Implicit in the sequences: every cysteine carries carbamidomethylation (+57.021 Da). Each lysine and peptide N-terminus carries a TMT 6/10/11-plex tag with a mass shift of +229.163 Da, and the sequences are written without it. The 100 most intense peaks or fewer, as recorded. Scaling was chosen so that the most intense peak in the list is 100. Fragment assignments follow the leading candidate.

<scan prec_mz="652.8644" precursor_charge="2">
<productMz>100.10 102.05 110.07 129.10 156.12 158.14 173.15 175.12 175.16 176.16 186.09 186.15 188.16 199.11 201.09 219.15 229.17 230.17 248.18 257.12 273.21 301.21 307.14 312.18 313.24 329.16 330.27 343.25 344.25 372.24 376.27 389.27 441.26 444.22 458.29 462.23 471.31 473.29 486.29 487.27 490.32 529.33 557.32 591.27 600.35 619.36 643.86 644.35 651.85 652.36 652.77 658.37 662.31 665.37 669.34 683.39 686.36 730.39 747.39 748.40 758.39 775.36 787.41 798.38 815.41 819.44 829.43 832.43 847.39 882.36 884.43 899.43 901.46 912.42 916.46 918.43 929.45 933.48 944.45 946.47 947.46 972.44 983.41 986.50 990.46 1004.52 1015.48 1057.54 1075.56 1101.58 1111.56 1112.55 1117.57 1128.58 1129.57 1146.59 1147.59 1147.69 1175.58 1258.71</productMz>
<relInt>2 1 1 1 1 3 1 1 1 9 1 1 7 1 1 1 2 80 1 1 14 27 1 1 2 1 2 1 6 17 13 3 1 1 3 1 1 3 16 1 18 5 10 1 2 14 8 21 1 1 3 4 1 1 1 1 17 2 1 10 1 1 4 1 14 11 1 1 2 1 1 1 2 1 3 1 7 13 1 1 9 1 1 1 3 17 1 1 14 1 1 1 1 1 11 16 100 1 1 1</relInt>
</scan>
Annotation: 376.27 = y1; 490.32 = y2; 619.36 = y3; 748.40 = y4; 819.44 = y5; 933.48 = y6; 1004.52 = y7; 301.21 = b1; 372.24 = b2; 486.29 = b3; 557.32 = b4; 686.36 = b5; 815.41 = b6; 929.45 = b7; 473.29 = y2-NH3; 730.39 = y4-H2O; 916.46 = y6-NH3; 986.50 = y7-H2O; 669.34 = b5-NH3; 798.38 = b6-NH3; 912.42 = b7-NH3; 273.21 = a1; 344.25 = a2; 458.29 = a3; 529.33 = a4; 658.37 = a5; 787.41 = a6; 901.46 = a7; 643.86 = precursor-H2O++; 644.35 = precursor-NH3++; 186.09 = int. AN; 201.09 = int. AE; 257.12 = int. ANA; 102.05 = imm E; 230.17 = tag ion
Top candidate: AANAEENK [99%]
Modifications: only the fixed ones | Calculated mass: 1303.7138 Da | Error: +0.4 ppm | Backbone bonds with an ion: 7 of 7 | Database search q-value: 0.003 | Measured neutral mass: 1303.714 Da

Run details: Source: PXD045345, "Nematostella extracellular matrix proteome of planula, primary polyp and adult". The sample comes from Nematostella vectensis. Recorded for this sample: material: decellularized mesoglea (extracellular matrix). Digestion enzyme: trypsin. Instrument = Q Exactive.